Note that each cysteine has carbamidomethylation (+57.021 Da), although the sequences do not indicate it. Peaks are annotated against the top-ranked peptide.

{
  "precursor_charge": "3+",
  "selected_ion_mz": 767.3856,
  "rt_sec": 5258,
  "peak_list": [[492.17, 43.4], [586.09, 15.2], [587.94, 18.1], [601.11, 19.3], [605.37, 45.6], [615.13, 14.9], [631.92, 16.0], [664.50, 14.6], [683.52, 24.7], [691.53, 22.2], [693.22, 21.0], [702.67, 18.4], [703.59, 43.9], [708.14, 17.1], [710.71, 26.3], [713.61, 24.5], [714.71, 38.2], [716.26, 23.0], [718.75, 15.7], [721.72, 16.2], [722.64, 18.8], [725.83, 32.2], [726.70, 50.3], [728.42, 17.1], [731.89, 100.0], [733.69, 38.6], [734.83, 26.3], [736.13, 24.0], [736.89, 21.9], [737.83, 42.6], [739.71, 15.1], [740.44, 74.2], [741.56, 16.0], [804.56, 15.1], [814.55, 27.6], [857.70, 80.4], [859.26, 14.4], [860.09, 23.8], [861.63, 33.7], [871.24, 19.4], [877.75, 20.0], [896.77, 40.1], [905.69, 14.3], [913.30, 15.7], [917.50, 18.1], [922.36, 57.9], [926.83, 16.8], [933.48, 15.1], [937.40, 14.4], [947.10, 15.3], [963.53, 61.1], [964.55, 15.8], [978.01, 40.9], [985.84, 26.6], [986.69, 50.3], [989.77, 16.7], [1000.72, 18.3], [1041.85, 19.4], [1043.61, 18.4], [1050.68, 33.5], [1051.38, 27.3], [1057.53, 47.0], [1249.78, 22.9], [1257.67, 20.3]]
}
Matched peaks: nothing assigned
Candidate: no reliable match
Precursor neutral mass: 2299.135 Da

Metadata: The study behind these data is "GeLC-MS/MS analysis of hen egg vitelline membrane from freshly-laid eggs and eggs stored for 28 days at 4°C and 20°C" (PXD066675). The origin of the sample is Gallus gallus. The sample: strain: Lohmann Tradition laying hens; material: egg vitelline membrane; time: 28 days storage; treatment: storage at 20 °C. Proteins were digested with trypsin. Acquisition was done on LTQ Orbitrap Velos. Fragment tolerance: 0.5 m/z.